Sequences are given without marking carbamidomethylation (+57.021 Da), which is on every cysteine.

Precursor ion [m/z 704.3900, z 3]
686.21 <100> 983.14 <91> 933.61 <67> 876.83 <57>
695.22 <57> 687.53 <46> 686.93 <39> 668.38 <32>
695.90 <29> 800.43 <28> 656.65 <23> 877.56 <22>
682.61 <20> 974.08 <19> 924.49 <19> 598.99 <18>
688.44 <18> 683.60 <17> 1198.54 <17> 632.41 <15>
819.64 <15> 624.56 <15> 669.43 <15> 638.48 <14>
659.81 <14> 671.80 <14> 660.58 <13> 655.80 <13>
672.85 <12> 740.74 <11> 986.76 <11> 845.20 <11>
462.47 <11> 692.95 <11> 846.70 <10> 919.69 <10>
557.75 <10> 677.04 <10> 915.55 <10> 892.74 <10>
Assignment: LDTGSTVDPLAAGILDNVLVK
Confidence: tentative
Observed mass: 2110.148 Da
Matched peaks: 656.65 b14++, 687.53 y6, 688.44 y6 iso1, 800.43 y7, 819.64 y16++, 876.83 b18++, 924.49 b19-H2O++, 933.61 b19++, 974.08 b20-H2O++, 983.14 b20++, 1198.54 b13

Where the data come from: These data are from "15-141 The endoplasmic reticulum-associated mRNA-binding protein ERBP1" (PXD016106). Source species: Trypanosoma brucei. Conditions of this sample: material: bloodstream-form cells, affinity-purified protein complexes; extract: tandem affinity purification eluate. Proteolysis was carried out with trypsin. Run on LTQ Orbitrap, fragmented with CID. Fragments were measured at unit resolution, so match them within 0.5 m/z.